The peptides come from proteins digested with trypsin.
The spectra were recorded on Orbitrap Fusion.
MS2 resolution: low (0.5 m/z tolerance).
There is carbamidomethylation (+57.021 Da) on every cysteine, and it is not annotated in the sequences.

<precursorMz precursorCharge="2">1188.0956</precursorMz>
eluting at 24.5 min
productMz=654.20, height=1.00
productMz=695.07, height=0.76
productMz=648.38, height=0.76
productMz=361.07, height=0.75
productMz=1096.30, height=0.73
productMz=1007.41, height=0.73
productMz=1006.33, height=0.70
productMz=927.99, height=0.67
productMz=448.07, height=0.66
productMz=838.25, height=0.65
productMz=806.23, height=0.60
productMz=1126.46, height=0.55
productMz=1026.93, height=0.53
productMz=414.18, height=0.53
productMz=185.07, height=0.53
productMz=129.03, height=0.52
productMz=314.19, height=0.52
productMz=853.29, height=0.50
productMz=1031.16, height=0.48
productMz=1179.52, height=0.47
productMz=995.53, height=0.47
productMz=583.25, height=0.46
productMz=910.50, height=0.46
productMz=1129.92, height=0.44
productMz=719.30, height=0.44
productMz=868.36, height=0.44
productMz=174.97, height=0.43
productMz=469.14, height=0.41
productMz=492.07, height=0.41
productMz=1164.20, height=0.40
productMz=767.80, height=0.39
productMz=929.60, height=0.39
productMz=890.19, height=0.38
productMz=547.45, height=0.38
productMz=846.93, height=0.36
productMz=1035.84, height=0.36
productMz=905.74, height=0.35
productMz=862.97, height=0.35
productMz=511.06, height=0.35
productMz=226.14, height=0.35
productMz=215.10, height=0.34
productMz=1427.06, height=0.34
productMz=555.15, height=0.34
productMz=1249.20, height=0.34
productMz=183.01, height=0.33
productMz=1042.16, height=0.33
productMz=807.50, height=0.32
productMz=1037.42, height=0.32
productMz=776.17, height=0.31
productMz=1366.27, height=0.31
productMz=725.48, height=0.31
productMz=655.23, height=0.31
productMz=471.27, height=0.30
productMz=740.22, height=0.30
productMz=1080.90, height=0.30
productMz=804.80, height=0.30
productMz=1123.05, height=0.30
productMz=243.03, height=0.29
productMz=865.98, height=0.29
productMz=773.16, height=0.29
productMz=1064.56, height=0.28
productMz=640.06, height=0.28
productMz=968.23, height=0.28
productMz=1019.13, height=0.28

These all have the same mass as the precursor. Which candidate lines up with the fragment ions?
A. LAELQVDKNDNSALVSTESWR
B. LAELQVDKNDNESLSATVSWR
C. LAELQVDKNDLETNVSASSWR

Option B. In terms of matched b and y ions, the counts are 14 for A, 18 for B and 14 for C.

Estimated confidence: almost certain
Assignments: 174.97 -> y1, 185.07 -> b2, 314.19 -> b3, 361.07 -> y2, 448.07 -> y3, 555.15 -> b5, 648.38 -> y5, 654.20 -> b6, 655.23 -> b6 isotope, 719.30 -> y6, 806.23 -> y7, 1006.33 -> y9, 1123.05 -> y20-18^2+ or y20-17^2+, 1126.46 -> b10